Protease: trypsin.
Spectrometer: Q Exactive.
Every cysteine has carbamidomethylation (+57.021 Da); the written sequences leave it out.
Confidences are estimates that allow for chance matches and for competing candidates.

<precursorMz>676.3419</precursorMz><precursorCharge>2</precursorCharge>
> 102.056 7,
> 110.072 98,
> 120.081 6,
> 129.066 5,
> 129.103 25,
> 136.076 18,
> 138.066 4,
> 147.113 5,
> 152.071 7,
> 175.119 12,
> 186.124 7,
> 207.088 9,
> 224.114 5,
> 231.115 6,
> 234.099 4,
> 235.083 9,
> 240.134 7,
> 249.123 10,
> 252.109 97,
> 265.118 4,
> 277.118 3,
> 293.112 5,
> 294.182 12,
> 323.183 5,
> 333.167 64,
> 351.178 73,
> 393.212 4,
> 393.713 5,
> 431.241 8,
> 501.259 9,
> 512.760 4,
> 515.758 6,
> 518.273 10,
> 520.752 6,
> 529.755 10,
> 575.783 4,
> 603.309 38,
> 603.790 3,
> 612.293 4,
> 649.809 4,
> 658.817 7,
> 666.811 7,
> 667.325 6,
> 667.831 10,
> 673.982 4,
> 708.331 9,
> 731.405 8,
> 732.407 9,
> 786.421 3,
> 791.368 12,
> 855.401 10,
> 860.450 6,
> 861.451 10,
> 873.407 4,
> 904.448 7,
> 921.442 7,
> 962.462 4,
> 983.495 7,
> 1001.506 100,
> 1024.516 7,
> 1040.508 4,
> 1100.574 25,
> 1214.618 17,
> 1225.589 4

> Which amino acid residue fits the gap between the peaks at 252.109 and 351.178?
For a gap of 99.069, the match is valine (V), with residue mass 99.068.

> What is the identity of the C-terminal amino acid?
Lysine (K).

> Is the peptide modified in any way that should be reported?
None.

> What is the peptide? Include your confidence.
* HNVPIGSESHFK (prob. 99%)

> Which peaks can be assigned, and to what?
ion	m/z
y1	147.113
y2	294.182
y3	431.241
y4	518.273
y7	791.368
y8	904.448
y9	1001.506
y9^2+	501.259
y10	1100.574
y11	1214.618
b2	252.109
b3	351.178
b9	921.442
b10^2+	529.755
y1-H2O	129.103
y9-H2O	983.495
b2-H2O	234.099
b2-NH3	235.083
b3-H2O	333.167
b10-H2O^2+	520.752
a2	224.114
a3	323.183
p-NH3^2+	667.831
imm(E)	102.056
imm(H)	110.072
imm(F)	120.081

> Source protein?
DNA-binding transcriptional regulator BolA (bolA, A0A6L9JMN3), residues 28 to 39.

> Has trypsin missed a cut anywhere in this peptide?
Missed cleavages: none.